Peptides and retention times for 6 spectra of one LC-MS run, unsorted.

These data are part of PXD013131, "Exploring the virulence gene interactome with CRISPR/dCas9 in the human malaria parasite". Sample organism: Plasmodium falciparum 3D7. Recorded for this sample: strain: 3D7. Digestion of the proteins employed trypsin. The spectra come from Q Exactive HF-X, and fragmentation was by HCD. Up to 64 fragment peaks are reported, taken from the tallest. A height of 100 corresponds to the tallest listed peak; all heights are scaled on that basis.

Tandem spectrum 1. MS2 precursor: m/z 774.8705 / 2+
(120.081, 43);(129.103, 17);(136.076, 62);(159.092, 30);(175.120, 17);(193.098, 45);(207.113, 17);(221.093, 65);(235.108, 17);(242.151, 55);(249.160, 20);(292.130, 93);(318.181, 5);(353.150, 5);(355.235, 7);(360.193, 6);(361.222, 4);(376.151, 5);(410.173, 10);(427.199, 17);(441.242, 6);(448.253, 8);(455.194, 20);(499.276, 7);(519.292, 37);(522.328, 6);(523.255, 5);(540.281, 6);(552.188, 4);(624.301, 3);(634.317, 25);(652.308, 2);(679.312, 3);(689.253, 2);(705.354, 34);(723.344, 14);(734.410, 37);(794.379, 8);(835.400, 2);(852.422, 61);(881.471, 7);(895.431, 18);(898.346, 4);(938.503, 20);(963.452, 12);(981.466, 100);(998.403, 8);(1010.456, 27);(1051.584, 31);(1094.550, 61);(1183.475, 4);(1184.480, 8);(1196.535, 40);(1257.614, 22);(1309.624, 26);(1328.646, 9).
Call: GYAYIEFADASSVR (99%)
Ion assignments:
* 175.12 = y1
* 361.22 = y3
* 448.25 = y4
* 519.29 = y5
* 634.32 = y6
* 705.35 = y7
* 852.42 = y8
* 981.47 = y9
* 1094.55 = y10
* 1257.61 = y11
* 1328.65 = y12
* 221.09 = b2
* 292.13 = b3
* 455.19 = b4
* 835.40 = y8-NH3
* 963.45 = y9-H2O
* 679.31 = b6-H2O
* 193.10 = a2
* 427.20 = a4
* 207.11 = YA-CO internal
* 235.11 = YA internal
* 120.08 = Imm-F
* 136.08 = Imm-Y
Retention time: 65.9 min

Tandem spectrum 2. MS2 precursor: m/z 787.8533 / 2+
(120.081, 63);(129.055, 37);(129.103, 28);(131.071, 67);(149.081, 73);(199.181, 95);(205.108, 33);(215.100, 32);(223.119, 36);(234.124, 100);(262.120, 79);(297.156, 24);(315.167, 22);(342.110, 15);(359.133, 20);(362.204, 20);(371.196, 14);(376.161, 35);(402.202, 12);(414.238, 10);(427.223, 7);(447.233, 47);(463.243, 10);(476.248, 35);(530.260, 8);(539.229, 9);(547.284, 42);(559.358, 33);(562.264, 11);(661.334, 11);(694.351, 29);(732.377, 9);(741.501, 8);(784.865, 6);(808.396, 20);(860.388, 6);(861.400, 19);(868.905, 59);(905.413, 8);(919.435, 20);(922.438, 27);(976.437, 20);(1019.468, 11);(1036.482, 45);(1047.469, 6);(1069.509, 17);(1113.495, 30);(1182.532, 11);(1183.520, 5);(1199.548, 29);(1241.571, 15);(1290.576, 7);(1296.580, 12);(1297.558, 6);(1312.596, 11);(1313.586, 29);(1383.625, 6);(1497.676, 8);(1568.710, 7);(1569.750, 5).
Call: NFNYNNNFANNTK (99%)
Ion assignments:
* 362.20 = y3
* 476.25 = y4
* 547.28 = y5
* 694.35 = y6
* 808.40 = y7
* 922.44 = y8
* 1036.48 = y9
* 1199.55 = y10
* 1313.59 = y11
* 262.12 = b2
* 376.16 = b3
* 539.23 = b4
* 129.10 = y1-H2O
* 530.26 = y5-NH3
* 905.41 = y8-NH3
* 1182.53 = y10-NH3
* 359.13 = b3-NH3
* 234.12 = a2
* 120.08 = Imm-F
Retention time: 40.3 min

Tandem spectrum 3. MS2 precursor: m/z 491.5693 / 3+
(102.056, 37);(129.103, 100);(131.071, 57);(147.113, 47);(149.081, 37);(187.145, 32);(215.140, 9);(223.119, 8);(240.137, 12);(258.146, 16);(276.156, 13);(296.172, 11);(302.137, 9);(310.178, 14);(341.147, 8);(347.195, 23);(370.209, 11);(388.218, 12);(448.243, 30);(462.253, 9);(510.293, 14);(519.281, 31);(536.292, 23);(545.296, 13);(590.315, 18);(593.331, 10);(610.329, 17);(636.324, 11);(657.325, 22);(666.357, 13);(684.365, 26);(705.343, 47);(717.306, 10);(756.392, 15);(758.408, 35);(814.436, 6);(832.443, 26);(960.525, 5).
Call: KEENSEVM[+15.9949]SLYK (99%)
Ion assignments:
* 147.11 = y1
* 310.18 = y2
* 510.29 = y4
* 657.33 = y5
* 756.39 = y6
* 258.15 = b2
* 717.31 = b6
* 129.10 = y1-H2O
* 593.33 = y5-CH4SO
* 240.14 = b2-H2O
* 102.06 = Imm-E
Retention time: 28.9 min

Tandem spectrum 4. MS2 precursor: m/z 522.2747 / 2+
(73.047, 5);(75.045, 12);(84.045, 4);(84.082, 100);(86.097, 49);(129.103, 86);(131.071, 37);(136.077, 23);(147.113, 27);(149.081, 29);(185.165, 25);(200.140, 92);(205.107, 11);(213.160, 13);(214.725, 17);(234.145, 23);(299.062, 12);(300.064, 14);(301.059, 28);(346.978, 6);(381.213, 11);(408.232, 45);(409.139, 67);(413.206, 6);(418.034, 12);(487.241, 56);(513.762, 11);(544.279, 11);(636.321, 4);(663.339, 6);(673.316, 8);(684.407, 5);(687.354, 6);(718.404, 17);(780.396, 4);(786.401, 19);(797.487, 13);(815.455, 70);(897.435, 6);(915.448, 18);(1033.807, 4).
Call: KELEYFSK (99%)
Ion assignments:
* 147.11 = y1
* 234.15 = y2
* 381.21 = y3
* 544.28 = y4
* 673.32 = y5
* 786.40 = y6
* 915.45 = y7
* 663.34 = b5
* 897.44 = b7
* 129.10 = y1-H2O
* 513.76 = prec-NH3^2+
* 84.05 = Imm-E-H2O
* 84.08 = Imm-K-NH3
* 86.10 = Imm-L/I
* 136.08 = Imm-Y
Retention time: 29.4 min

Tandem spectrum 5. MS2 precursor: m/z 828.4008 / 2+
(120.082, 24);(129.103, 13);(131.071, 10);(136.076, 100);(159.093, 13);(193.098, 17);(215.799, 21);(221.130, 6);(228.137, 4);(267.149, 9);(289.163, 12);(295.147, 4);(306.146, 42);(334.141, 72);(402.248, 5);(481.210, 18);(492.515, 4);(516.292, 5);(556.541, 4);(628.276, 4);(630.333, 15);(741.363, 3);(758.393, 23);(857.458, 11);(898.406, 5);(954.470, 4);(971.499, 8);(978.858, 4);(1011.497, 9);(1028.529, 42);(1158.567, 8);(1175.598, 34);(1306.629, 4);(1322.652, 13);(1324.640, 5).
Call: [+42.0106]-AGYFFGNVQNNLNR (99%)
Ion assignments:
* 289.16 = y2
* 402.25 = y3
* 516.29 = y4
* 630.33 = y5
* 758.39 = y6
* 857.46 = y7
* 971.50 = y8
* 1028.53 = y9
* 1175.60 = y10
* 1322.65 = y11
* 334.14 = b3
* 481.21 = b4
* 628.28 = b5
* 898.41 = b8
* 741.36 = y6-NH3
* 954.47 = y8-NH3
* 1011.50 = y9-NH3
* 1158.57 = y10-NH3
* 306.15 = a3
* 228.14 = VQ internal
* 267.15 = FF-CO internal
* 295.15 = FF internal
* 120.08 = Imm-F
* 136.08 = Imm-Y
Retention time: 90.4 min

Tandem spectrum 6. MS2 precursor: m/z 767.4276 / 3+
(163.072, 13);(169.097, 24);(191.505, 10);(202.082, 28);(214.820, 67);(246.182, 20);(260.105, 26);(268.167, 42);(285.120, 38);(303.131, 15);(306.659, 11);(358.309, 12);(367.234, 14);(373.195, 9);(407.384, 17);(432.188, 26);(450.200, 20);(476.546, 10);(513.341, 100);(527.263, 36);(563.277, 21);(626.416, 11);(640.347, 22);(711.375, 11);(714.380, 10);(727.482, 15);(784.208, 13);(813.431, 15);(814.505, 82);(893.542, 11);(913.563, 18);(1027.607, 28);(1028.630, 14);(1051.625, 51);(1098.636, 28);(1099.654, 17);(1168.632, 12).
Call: NSTFLPAVMQIANVSTLPGIVK (99%)
Ion assignments:
* 246.18 = y2
* 513.34 = y5
* 626.42 = y6
* 727.48 = y7
* 814.51 = y8
* 913.56 = y9
* 1027.61 = y10
* 1098.64 = y11
* 202.08 = b2
* 303.13 = b3
* 450.20 = b4
* 563.28 = b5
* 285.12 = b3-H2O
* 432.19 = b4-H2O
* 169.10 = PA internal
* 260.11 = MQ internal
* 268.17 = PAV internal
* 367.23 = PGIV internal
* 527.26 = PAVMQ internal
* 640.35 = PAVMQI internal
Retention time: 100.3 min